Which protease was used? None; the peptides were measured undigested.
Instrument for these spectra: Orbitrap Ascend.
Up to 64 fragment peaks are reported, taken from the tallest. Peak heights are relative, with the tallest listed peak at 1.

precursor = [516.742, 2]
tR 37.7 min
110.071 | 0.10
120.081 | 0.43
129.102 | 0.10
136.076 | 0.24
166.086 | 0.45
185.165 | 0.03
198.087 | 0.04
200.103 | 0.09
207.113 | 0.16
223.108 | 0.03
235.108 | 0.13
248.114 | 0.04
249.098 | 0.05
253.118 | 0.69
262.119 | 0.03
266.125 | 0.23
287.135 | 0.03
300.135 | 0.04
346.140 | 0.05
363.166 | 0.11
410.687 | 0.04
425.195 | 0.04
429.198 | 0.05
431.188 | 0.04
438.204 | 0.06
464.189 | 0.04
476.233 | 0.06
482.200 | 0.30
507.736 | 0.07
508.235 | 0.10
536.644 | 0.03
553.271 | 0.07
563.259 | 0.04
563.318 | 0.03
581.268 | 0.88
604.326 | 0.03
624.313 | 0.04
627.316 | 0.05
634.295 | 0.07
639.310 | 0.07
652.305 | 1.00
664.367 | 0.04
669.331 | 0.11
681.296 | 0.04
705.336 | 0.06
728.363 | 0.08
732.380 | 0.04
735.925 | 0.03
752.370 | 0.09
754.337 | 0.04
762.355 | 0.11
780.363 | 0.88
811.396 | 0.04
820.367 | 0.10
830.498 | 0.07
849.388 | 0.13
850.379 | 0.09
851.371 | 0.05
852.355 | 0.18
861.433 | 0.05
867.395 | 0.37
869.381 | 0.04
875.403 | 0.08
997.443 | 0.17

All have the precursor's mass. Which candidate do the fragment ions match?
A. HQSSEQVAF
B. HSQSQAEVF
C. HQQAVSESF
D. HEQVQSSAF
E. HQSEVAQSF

HQSEVAQSF, labeled E. Matched b and y ions: 3 for A, 2 for B, 6 for C, 2 for D and 8 for E.

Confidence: 0.99
Annotated peaks:
110.071 imm H
120.081 imm F
166.086 y1
200.103 int AQ
235.108 y2-H2O
248.114 b2-H2O
249.098 b2-NH3
253.118 y2
266.125 b2
287.135 int AQS
363.166 y3-H2O
425.195 b8-H2O²⁺
464.189 b4-H2O
482.200 b4
507.736 precursor-H2O²⁺
553.271 a5
563.259 b5-H2O
581.268 b5
624.313 a6
634.295 b6-H2O
652.305 b6
752.370 a7
762.355 b7-H2O
780.363 b7
849.388 b8-H2O
867.395 b8